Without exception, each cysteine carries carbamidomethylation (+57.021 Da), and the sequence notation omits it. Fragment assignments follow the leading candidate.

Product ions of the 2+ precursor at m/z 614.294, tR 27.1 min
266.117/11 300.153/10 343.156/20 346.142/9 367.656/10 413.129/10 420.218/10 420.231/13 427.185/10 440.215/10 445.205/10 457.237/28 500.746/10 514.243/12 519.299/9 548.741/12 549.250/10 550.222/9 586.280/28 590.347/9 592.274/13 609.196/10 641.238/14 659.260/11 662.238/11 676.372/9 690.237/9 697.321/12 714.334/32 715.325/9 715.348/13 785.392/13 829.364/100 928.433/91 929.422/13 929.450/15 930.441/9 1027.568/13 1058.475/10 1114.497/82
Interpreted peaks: b3 300.153, internal VDQ 343.156, y3-NH3 440.215, y3 457.237, b5 514.243, y9-H2O++ 548.741, y4 586.280, y5-NH3 697.321, y5 714.334, y6 829.364, y7 928.433, y9 1114.497
Match: LGEVDQEFYK
Assignment confidence: very high, 99%
Mods: none
Molecular formula: C56H82N12O19
Calculated mass: 1226.5819 Da
Matched intensity: 59%
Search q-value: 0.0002
Order not shown by the fragments: G2-E3, F8-K10

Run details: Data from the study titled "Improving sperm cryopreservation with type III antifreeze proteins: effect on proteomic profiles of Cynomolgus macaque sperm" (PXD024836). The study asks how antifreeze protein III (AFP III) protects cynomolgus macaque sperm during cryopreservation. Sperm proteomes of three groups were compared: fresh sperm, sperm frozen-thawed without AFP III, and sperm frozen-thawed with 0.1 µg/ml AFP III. Sample details: organism: Macaca fascicularis; material: sperm. The peptides come from proteins digested with trypsin. MS used: timsTOF Pro.